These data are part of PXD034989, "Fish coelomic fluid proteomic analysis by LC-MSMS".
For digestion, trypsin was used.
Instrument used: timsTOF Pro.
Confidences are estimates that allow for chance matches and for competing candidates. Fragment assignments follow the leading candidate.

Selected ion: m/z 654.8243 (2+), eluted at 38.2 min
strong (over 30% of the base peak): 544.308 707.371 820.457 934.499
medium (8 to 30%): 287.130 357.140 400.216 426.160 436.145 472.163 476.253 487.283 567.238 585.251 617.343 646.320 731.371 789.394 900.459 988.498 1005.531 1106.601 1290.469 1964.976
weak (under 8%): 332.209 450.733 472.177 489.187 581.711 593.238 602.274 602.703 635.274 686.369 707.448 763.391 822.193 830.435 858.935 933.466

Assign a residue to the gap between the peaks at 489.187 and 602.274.
Gap of 113.087 observed, consistent with residue mass 113.084 for leucine or isoleucine (L/I).

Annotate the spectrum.
b4-H2O 357.140, int(TANL) 400.216, b5-NH3 472.163, y5 487.283, b5 489.187, y6 544.308, b6-NH3 585.251, b6 602.274, prec-NH3^2 646.320, y7 707.371, y8 820.457, y9 934.499, y10-NH3 988.498, y10 1005.531, y11 1106.601

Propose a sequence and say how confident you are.
DSTANLYGPSVGK
Chance of being right: 99%

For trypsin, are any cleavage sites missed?
Missed sites: 0.

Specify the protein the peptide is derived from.
Intelectin (R4KZ31, Carassius auratus), residues 78 to 90 (not unique: other genes encoding it, 6).

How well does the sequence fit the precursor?
The m/z should be 654.8251 in theory, so the error is -1.3 ppm.